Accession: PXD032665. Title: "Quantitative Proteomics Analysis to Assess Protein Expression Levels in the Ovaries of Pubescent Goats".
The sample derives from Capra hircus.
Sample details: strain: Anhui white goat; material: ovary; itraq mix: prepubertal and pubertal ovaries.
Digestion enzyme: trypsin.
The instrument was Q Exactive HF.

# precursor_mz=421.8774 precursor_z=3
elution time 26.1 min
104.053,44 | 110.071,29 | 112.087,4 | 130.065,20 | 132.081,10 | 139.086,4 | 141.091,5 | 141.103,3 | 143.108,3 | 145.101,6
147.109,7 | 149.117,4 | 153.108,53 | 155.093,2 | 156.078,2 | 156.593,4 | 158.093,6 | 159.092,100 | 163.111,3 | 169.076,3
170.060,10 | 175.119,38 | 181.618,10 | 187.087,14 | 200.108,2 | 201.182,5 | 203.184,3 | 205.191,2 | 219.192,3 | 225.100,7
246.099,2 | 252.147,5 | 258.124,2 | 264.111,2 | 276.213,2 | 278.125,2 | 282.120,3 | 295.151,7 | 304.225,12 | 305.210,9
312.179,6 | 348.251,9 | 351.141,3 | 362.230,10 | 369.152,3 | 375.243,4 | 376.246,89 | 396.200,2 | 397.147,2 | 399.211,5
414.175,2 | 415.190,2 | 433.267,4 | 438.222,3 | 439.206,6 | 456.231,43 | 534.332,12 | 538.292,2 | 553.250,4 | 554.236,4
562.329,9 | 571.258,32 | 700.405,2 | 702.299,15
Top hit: [+304.2054]-AWMDGSHR - 99%
Mods: an iTRAQ 8-plex tag on the N-terminus; Chemical formula: C47[13C]7H82N17[15N]O15S; Monoisotopic mass: 1262.6133 Da; Intensity explained: 67%; Cleavages seen: 7 of 7; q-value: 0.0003; Measured neutral mass: 1262.610 Da; Residues the ladder does not order: none
Peak assignments:
| m/z | ion |
|---|---|
| 104.053 | immonium M |
| 110.071 | immonium H |
| 112.087 | immonium R-NH3 |
| 156.593 | y2²⁺ |
| 158.093 | y1-NH3 |
| 159.092 | immonium W |
| 175.119 | y1 |
| 200.108 | y3²⁺ |
| 225.100 | internal SH |
| 264.111 | internal GSH-H2O |
| 282.120 | internal GSH |
| 295.151 | y2-NH3 |
| 312.179 | y2 |
| 348.251 | a1 |
| 376.246 | b1 |
| 397.147 | internal DGSH |
| 399.211 | y3 |
| 438.222 | y4-H2O |
| 439.206 | y4-NH3 |
| 456.231 | y4 |
| 534.332 | a2 |
| 553.250 | y5-H2O |
| 554.236 | y5-NH3 |
| 562.329 | b2 |
| 571.258 | y5 |
| 702.299 | y6 |